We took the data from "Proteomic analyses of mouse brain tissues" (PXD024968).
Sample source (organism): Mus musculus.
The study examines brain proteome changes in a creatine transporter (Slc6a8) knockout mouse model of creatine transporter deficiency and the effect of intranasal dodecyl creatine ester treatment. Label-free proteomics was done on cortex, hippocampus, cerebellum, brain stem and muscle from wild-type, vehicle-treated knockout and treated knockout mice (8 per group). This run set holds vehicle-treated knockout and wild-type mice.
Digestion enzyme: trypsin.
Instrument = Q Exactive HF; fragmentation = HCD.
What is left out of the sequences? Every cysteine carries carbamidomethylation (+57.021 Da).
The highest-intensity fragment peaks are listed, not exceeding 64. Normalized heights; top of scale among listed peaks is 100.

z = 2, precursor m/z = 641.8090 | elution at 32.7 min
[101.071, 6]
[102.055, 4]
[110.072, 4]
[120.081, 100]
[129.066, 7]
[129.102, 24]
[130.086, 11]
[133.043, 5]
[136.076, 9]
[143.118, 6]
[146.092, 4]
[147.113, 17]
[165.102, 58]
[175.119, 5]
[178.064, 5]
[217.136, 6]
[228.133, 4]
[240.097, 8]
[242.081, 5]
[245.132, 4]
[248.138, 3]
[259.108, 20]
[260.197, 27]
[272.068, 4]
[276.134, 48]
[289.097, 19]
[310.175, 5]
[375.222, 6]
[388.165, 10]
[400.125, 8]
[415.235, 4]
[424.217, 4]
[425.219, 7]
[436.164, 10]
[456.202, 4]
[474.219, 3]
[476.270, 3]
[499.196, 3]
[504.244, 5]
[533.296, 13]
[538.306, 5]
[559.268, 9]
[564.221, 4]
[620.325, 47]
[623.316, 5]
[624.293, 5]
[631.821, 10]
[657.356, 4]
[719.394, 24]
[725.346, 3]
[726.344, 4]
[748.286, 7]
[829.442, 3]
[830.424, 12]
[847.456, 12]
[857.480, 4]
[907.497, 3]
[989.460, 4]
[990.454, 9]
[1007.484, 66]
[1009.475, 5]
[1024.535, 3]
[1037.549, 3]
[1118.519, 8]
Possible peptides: {"FQCQVSGTDLK": "very high"}
Explained intensity: 69%
Backbone bonds with an ion: 9 of 10
Protein: Titin (Ttn, A2ASS6)
Measured neutral mass: 1281.603 Da
Peaks accounted for: [(101.071, "immonium Q"), (120.081, "immonium F"), (129.102, "y1-H2O"), (130.086, "y1-NH3"), (133.043, "immonium C(cam)"), (147.113, "y1"), (228.133, "QV internal"), (248.138, "a2"), (259.108, "b2-NH3"), (260.197, "y2"), (276.134, "b2"), (289.097, "QC internal"), (375.222, "y3"), (388.165, "CQV internal"), (436.164, "b3"), (476.270, "y4"), (504.244, "y9^2"), (533.296, "y5"), (559.268, "y10-H2O^2"), (564.221, "b4"), (620.325, "y6"), (719.394, "y7"), (829.442, "y8-H2O"), (830.424, "y8-NH3"), (847.456, "y8"), (990.454, "y9-NH3"), (1007.484, "y9"), (1118.519, "y10-NH3")]